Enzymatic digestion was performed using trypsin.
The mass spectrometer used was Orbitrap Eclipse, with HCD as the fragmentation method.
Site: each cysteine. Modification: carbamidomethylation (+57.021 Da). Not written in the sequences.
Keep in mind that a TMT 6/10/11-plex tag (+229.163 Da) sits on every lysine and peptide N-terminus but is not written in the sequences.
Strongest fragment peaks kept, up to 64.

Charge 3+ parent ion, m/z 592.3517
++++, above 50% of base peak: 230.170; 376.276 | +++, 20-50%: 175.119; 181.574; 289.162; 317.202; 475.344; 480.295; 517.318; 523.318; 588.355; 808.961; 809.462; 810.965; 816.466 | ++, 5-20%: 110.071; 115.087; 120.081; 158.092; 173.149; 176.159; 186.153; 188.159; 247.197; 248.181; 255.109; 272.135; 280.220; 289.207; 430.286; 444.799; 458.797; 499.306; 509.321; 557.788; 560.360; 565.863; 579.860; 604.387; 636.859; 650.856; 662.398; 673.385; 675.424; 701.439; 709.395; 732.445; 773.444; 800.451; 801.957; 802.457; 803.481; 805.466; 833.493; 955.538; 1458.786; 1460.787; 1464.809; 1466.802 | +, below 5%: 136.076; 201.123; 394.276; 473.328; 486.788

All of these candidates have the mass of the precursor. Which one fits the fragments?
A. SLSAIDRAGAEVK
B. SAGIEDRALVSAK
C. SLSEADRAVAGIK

Option A.

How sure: 99%
Explained peaks:
y1 +K	376.276
y2 +V	475.344
y3 +E	604.387
y4 +A	675.424
y5 +G	732.445
y6 +A	803.481
y7++ +R	480.295
y11++	673.385
b1 +S	317.202
b2 +L	430.286
b3 +S	517.318
b4 +A	588.355
b5 +I	701.439
b6 +D	816.466
b7++ +R	486.788
b11++	650.856
b3-H2O	499.306
b7-NH3	955.538
a1	289.207
a4	560.360
intact tag	230.170